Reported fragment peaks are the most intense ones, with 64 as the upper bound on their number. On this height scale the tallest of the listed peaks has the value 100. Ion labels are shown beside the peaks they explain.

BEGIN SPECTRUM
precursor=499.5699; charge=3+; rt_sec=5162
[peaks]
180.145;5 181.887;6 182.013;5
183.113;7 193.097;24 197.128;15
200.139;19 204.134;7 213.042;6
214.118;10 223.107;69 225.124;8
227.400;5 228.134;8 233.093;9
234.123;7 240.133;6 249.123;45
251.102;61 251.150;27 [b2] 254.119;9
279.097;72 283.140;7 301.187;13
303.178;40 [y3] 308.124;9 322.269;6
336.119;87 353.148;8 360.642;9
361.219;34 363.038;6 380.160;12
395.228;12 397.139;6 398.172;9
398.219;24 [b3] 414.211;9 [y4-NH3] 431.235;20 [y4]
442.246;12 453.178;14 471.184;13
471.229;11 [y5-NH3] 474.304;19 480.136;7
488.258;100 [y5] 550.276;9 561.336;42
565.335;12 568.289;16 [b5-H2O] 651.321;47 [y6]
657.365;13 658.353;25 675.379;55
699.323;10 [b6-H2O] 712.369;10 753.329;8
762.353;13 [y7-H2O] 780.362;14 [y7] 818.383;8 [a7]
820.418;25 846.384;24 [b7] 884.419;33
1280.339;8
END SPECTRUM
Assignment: IHFTSMEYGQGAR [firm]
Mods: none
Calculated monoisotopic mass: 1495.6878 Da
Precursor error: +0.0 ppm
Matched intensity: 28%
Cleavages seen: 7 of 12
Protein match: Penicillin-binding protein 1 (ponA, Q8KFZ4)
Organism: Chlorobaculum tepidum
Measured neutral mass: 1495.688 Da

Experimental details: Organism of origin: Chlorobaculum tepidum TLS. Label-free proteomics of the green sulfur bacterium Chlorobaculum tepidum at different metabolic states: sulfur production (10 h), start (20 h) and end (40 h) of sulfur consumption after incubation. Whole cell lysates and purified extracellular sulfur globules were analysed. Recorded for this sample: material: whole cell lysate; time: 20 hours post incubation. Digested with trypsin. The method of fragmentation was HCD.